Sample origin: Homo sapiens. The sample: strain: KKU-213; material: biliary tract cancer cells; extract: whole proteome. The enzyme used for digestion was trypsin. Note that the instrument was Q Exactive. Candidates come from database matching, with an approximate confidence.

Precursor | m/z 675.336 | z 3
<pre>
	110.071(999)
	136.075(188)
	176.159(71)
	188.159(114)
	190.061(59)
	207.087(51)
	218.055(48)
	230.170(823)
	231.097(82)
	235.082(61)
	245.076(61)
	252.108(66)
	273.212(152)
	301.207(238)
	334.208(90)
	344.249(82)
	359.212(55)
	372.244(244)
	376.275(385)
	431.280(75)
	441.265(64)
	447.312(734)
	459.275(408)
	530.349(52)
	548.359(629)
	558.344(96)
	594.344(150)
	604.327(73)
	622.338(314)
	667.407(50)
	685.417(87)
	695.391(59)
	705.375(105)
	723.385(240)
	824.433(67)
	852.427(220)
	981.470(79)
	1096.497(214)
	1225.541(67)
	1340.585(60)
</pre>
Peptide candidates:
#1 (+229.16)-AASYTEEDENHTAK(+229.16) (prob. 99%)
Share of listed intensity explained: 92%
Precursor neutral mass: 2022.986 Da
Marked peaks:
<pre>
	110.071(999) (immonium H)
	136.075(188) (immonium Y)
	176.159(71) (?)
	188.159(114) (?)
	190.061(59) (?)
	207.087(51) (?)
	218.055(48) (?)
	230.170(823) (cleaved tag)
	231.097(82) (TE internal)
	235.082(61) (?)
	245.076(61) (ED internal)
	252.108(66) (NH internal)
	273.212(152) (a1)
	301.207(238) (b1)
	334.208(90) (y4-H2O(2+))
	344.249(82) (a2)
	359.212(55) (?)
	372.244(244) (b2)
	376.275(385) (y1)
	431.280(75) (a3)
	441.265(64) (b3-H2O)
	447.312(734) (y2)
	459.275(408) (b3)
	530.349(52) (y3-H2O)
	548.359(629) (y3)
	558.344(96) (?)
	594.344(150) (a4)
	604.327(73) (b4-H2O)
	622.338(314) (b4)
	667.407(50) (y4-H2O)
	685.417(87) (y4)
	695.391(59) (a5)
	705.375(105) (b5-H2O)
	723.385(240) (b5)
	824.433(67) (a6)
	852.427(220) (b6)
	981.470(79) (b7)
	1096.497(214) (b8)
	1225.541(67) (b9)
	1340.585(60) (?)
</pre>